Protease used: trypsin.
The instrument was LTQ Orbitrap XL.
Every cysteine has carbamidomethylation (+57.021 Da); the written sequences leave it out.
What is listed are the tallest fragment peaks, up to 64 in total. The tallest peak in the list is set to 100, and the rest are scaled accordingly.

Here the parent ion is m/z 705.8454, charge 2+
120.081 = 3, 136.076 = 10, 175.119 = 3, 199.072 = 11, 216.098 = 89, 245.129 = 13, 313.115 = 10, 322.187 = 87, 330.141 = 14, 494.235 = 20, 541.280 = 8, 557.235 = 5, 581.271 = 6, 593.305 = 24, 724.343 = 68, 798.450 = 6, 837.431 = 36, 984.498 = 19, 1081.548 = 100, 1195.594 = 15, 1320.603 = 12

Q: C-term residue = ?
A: Arginine, i.e. R.

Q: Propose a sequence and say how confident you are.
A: TNNPFIMVGDFR, confident

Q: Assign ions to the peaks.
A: 175.119 is y1 | 322.187 is y2 | 494.235 is y4 | 593.305 is y5 | 724.343 is y6 | 837.431 is y7 | 984.498 is y8 | 1081.548 is y9 | 541.280 is y9²⁺ | 1195.594 is y10 | 216.098 is b2 | 330.141 is b3 | 199.072 is b2-NH3 | 313.115 is b3-NH3 | 557.235 is b5-NH3 | 245.129 is internal PF | 120.081 is immonium F

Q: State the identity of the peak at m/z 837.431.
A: m/z: 837.431 | Ion: y7 | Description: the last 7 residues (IMVGDFR), charge 1+

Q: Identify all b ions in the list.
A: b2 and b3.

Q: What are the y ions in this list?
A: y1, y2, y4, y5, y6, y7, y8, y9 and y10.